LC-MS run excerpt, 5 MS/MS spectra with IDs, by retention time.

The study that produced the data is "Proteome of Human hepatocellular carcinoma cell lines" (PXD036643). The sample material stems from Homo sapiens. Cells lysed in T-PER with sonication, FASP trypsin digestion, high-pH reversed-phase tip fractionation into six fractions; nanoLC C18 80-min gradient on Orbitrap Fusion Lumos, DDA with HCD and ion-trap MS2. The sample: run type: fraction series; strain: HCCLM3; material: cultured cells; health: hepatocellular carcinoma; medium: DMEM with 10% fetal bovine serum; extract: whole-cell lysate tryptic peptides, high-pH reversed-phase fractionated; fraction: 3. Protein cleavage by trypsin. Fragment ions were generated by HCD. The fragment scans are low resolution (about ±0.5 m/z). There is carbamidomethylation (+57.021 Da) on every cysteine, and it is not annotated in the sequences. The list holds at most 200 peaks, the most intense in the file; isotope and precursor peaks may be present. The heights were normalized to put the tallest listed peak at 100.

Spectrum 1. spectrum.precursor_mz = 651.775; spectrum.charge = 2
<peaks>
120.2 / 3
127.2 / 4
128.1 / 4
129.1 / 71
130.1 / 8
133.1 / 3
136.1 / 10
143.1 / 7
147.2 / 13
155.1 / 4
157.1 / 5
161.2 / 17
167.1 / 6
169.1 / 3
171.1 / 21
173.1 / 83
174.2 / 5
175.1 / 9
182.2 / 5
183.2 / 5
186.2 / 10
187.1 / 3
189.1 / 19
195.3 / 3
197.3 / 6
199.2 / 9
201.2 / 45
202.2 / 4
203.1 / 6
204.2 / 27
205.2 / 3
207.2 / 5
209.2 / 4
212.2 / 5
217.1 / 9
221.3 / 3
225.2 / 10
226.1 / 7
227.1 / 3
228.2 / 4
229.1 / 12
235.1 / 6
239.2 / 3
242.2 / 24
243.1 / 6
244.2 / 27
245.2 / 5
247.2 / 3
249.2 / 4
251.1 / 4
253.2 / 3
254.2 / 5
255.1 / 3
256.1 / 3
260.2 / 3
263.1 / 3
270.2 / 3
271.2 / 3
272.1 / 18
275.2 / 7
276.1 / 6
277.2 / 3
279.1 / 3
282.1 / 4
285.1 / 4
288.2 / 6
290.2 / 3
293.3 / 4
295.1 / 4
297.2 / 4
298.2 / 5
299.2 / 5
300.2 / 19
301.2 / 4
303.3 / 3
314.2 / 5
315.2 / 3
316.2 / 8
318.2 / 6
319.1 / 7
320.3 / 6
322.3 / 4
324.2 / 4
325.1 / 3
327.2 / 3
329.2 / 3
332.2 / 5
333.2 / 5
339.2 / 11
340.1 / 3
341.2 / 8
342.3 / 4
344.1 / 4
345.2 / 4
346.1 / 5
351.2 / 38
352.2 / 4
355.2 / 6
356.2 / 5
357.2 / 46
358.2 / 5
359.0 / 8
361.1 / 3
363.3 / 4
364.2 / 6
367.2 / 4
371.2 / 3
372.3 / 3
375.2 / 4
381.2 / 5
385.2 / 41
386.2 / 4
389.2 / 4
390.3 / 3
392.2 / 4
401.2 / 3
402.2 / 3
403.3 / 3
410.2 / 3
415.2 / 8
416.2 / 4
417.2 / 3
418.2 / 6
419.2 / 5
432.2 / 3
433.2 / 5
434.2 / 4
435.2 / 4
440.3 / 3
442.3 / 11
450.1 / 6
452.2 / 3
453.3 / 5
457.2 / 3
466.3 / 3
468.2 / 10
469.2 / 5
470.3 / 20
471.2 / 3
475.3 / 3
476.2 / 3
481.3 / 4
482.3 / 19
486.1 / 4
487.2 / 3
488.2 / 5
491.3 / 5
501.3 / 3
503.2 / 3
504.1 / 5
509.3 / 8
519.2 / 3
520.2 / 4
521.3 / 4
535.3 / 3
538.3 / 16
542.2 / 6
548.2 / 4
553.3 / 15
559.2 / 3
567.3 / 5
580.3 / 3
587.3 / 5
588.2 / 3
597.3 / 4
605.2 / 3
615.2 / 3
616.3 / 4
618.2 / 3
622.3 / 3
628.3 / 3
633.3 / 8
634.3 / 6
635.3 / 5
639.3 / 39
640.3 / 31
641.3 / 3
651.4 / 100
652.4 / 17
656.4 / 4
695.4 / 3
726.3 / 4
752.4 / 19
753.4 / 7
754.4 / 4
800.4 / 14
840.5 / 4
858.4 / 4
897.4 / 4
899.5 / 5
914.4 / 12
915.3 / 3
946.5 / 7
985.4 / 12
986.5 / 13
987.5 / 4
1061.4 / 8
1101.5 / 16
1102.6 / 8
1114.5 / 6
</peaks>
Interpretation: TSEANCSAMFGK 99%
Intensity explained: 23%; Order not fixed by the main ion series: T1-S2
Labelled peaks:
imm F 120.2
y1-H2O 129.1
y1 147.2
a2 161.2
b2-H2O 171.1
y2-H2O 186.2
b2 189.1
y2 204.2
b3-H2O 300.2
b3 318.2
y3 351.2
y3 M+1 352.2
b4-H2O 371.2
b4 389.2
a5 475.3
y4 482.3
b5 503.2
y5 553.3
y6-H2O 622.3
y6 640.3
y6 M+1 641.3
y7 800.4
y8 914.4
y8 M+1 915.3
y9 985.4
y10 1114.5

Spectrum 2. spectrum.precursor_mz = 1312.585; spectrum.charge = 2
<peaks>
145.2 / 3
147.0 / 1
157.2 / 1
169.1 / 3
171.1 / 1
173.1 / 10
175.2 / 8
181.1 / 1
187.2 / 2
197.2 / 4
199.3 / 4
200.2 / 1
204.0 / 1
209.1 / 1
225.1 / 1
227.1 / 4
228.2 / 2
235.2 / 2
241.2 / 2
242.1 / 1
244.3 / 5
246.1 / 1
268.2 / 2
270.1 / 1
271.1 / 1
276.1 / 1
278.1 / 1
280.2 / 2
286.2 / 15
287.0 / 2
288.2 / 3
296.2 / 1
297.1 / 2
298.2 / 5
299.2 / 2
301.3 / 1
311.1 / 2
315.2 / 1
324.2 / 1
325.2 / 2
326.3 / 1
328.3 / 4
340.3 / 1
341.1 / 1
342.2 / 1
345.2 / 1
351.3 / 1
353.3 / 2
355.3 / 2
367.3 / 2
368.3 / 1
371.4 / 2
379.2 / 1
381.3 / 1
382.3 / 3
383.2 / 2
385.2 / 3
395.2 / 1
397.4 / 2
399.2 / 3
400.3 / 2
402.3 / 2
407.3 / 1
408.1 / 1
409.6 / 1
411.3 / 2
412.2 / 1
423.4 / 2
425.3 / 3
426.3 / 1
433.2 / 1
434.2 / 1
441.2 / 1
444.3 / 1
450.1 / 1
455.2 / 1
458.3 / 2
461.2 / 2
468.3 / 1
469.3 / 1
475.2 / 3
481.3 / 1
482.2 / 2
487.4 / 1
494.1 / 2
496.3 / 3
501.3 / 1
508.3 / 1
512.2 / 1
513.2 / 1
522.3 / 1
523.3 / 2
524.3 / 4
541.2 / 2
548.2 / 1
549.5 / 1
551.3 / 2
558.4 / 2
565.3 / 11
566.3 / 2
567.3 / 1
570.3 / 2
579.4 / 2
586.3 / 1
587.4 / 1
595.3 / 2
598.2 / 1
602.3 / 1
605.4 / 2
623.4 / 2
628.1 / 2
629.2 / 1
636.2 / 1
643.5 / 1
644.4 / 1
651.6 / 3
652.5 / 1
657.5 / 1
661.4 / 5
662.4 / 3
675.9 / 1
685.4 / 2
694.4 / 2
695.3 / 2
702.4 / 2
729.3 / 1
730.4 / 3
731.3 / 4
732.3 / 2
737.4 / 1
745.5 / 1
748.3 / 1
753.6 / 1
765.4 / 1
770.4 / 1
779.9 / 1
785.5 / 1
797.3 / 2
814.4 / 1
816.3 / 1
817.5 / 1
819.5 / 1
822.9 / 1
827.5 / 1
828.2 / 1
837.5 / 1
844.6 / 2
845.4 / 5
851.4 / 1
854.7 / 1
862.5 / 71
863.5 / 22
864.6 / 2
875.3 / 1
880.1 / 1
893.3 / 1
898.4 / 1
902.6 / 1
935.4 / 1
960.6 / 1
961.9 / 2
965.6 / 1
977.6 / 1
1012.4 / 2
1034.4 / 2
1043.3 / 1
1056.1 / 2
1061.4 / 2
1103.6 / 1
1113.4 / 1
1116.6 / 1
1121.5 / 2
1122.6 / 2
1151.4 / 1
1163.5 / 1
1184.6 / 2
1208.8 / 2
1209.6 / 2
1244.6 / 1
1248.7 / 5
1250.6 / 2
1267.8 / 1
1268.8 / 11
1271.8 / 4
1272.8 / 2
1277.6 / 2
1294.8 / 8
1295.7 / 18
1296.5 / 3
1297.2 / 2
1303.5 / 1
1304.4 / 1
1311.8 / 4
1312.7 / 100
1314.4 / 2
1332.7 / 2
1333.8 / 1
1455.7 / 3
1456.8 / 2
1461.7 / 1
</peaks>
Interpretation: TALINSTGEGSHCSSSGDPAEYNLR at M+1 90%; or TALIN(deam)STGEGSHCSSSGDPAEYNLR 10%
Intensity explained: 33%; Order not fixed by the main ion series: T1-A2, N5-C13, G17-D18, P19-A20
Labelled peaks for the first candidate:
a2 145.2
b2 173.1
y1 175.2
b3-H2O 268.2
b3 286.2
y2 288.2
a4 371.4
y3-NH3 385.2
b4 399.2
y3 402.3
b5-NH3 496.3
y4 565.3
y4 M+1 566.3
y5 694.4
a8 730.4
y7-NH3 845.4
y7 862.5
y7 M+1 863.5
y9 1034.4
y10 1121.5
y12-H2O 1277.6
y12 1295.7
y12 M+1 1296.5

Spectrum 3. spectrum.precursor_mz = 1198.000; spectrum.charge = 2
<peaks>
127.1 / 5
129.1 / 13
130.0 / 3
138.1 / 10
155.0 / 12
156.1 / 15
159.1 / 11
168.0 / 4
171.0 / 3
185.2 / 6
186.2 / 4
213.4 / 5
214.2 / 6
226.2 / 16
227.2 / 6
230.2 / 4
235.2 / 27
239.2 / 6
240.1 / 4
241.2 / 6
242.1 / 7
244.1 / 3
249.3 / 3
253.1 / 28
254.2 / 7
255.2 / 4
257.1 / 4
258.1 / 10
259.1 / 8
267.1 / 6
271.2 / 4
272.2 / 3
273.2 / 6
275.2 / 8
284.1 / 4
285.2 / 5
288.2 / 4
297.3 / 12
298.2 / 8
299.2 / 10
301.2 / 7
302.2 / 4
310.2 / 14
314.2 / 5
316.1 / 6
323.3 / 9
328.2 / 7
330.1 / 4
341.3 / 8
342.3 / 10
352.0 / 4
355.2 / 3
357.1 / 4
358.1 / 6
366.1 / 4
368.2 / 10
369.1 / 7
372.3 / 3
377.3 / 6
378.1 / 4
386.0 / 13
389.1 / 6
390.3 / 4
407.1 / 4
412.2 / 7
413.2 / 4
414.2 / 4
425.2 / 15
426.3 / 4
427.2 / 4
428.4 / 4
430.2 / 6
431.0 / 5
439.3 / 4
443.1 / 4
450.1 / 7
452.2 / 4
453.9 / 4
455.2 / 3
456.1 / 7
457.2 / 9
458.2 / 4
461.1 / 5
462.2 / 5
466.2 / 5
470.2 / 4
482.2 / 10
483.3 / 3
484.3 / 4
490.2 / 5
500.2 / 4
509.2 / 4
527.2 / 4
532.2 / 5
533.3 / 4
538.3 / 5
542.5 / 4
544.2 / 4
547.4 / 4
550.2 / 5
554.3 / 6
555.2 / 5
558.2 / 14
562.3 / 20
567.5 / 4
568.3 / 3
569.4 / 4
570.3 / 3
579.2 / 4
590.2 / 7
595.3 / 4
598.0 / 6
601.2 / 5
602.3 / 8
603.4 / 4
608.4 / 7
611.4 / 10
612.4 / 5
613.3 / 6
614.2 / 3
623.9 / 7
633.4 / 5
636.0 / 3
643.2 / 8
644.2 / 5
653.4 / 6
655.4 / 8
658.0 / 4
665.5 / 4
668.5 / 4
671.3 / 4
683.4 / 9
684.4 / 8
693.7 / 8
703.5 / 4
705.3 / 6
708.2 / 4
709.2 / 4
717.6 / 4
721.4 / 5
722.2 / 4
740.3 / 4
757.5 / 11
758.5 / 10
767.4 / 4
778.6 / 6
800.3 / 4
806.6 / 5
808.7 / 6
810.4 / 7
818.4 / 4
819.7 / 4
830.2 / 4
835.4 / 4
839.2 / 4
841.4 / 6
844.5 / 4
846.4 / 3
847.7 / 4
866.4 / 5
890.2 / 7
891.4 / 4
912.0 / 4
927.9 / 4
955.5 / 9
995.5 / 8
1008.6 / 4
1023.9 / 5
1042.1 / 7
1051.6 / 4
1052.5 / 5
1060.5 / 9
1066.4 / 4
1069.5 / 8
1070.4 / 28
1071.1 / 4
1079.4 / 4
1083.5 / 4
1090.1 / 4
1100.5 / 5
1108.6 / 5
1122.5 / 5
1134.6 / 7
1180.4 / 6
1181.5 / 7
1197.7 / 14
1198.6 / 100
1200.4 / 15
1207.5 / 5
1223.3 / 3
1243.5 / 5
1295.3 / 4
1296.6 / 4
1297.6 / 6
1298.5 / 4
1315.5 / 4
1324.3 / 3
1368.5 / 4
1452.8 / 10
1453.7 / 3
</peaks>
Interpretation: GSGPSGGSGGGANGTSFSYTFHGDPH 99%
Intensity explained: 16%; Order not fixed by the main ion series: G1-P4, S5-G7, S8-N13, G14-S16, S18-Y19, T20-F21
Labelled peaks:
b2-H2O 127.1
y1-H2O 138.1
y1 156.1
y2-H2O 235.2
y2 253.1
a4 271.2
b4 299.2
y3 368.2
y4 425.2
y4 M+1 426.3
b7-H2O 482.2
b7-H2O M+1 483.3
b7 500.2
y5 562.3
b10-H2O 683.4
b11-H2O 740.3
y7 810.4
y9 1060.5
b15-H2O 1083.5
y10 1207.5
y13 1452.8
y13 M+1 1453.7

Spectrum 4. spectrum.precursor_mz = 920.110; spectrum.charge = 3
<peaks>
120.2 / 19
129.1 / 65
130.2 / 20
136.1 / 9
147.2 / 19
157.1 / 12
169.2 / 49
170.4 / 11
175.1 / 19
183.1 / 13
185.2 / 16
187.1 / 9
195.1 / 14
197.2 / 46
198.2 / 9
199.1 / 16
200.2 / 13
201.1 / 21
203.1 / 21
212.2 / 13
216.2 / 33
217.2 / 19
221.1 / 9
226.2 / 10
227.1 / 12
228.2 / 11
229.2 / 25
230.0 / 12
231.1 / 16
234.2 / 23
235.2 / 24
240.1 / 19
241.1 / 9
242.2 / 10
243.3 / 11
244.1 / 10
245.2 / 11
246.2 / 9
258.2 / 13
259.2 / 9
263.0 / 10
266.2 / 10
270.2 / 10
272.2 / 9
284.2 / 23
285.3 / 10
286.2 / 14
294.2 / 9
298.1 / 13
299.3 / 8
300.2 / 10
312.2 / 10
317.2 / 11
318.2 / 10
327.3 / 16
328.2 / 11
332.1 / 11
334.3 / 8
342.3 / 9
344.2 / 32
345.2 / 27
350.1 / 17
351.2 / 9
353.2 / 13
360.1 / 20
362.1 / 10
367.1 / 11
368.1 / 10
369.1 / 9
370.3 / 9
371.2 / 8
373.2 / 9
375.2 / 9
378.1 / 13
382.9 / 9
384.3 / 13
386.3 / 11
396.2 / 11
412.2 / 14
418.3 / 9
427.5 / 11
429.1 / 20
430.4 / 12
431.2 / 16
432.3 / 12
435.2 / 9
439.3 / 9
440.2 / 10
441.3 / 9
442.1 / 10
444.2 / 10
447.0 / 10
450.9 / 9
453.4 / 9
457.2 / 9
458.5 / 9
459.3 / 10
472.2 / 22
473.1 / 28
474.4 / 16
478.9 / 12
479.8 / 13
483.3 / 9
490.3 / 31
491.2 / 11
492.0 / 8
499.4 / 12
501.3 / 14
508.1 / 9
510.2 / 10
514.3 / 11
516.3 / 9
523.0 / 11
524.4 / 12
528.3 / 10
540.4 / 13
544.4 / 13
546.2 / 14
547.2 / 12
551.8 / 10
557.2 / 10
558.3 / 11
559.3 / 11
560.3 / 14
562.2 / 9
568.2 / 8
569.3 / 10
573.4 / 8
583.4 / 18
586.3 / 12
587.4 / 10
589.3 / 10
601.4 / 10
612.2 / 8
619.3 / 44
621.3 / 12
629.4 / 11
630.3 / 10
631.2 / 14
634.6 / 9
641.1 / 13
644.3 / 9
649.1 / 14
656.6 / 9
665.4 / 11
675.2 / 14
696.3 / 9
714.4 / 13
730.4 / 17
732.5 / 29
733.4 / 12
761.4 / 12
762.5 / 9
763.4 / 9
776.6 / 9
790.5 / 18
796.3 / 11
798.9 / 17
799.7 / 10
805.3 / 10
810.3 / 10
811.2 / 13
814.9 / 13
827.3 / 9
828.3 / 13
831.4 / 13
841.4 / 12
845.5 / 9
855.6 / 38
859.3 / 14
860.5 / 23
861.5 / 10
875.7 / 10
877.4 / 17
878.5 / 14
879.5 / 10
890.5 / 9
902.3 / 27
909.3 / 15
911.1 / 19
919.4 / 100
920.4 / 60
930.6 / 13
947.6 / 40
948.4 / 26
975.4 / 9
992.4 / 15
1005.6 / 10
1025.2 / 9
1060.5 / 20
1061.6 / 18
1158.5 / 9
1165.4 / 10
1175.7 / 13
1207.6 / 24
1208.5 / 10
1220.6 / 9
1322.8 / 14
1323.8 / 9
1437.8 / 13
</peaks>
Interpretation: KSPVFSDEDSDLDFDISKLEQQSK at M+1 99%
Intensity explained: 19%; Order not fixed by the main ion series: K1-S2, P3-F5, S6-D7, S10-D11
Labelled peaks:
imm F 120.2
y1-H2O 129.1
y1 147.2
b2-NH3 199.1
b2 216.2
y2 234.2
y4 490.3
y4 M+1 491.2
b5 559.3
y5 619.3
b6-NH3 629.4
y6 732.5
y6 M+1 733.4
b7 761.4
y7 860.5
y7 M+1 861.5
b8 890.5
y8 947.6
y8 M+1 948.4
b9 1005.6
y9 1060.5
y10 1175.7
b11 1207.6
b11 M+1 1208.5
y11 1322.8
y11 M+1 1323.8
y12 1437.8

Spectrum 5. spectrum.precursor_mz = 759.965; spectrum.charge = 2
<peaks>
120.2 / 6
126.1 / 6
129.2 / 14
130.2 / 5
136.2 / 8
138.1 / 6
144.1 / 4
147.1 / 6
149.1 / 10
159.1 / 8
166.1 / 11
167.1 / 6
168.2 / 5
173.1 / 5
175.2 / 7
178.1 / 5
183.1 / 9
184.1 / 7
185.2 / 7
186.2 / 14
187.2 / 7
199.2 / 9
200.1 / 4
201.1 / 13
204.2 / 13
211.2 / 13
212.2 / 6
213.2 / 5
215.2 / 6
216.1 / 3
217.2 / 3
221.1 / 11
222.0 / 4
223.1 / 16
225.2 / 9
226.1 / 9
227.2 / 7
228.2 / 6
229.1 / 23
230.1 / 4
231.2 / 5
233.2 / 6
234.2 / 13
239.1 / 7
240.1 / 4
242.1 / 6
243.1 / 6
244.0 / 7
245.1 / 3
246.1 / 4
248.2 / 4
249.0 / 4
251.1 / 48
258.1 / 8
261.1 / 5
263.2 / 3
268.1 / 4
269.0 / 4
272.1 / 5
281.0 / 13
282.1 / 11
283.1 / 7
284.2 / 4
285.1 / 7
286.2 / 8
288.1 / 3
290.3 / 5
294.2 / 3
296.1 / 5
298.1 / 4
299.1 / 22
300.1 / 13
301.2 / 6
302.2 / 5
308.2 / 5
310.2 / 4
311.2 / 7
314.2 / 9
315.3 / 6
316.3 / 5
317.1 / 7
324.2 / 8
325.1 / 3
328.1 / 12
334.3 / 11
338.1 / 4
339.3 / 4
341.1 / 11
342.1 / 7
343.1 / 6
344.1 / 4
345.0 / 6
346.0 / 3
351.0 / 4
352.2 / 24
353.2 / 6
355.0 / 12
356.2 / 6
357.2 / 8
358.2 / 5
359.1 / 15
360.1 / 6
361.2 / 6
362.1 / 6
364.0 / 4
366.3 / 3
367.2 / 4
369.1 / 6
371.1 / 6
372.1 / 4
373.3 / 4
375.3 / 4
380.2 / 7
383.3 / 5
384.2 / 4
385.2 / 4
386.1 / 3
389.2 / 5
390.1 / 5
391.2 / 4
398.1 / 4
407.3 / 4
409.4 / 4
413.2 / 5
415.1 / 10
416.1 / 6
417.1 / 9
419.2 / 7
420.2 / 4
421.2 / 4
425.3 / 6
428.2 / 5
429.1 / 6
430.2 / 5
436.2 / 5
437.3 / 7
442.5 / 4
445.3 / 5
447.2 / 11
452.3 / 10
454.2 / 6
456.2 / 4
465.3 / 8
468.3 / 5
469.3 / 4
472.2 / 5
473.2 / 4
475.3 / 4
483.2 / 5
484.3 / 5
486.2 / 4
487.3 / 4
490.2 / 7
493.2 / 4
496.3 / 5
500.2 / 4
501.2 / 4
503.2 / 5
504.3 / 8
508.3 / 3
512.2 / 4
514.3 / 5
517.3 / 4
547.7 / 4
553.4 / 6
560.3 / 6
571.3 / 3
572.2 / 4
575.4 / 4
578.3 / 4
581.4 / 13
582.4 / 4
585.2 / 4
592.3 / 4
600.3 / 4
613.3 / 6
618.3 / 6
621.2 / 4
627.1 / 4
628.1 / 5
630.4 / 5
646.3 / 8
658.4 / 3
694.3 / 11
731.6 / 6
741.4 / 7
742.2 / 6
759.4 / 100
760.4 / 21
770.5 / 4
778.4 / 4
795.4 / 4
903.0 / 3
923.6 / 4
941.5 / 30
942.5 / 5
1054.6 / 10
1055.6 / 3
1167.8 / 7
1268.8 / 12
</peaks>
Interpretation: LHTIIPLLQELTK 99%
Intensity explained: 18%; Order not fixed by the main ion series: L1-H2, P6-L7, E10-L11
Labelled peaks:
y1-H2O 129.2
y1 147.1
a2 223.1
b2-H2O 233.2
y2 248.2
b2 251.1
a3 324.2
b3 352.2
b3 M+1 353.2
y6²⁺ 366.3
a4 437.3
b4-H2O 447.2
b4 465.3
y4 490.2
b5-H2O 560.3
b5 578.3
y5 618.3
y8 941.5
y8 M+1 942.5
y9 1054.6
y9 M+1 1055.6
y10 1167.8
y11 1268.8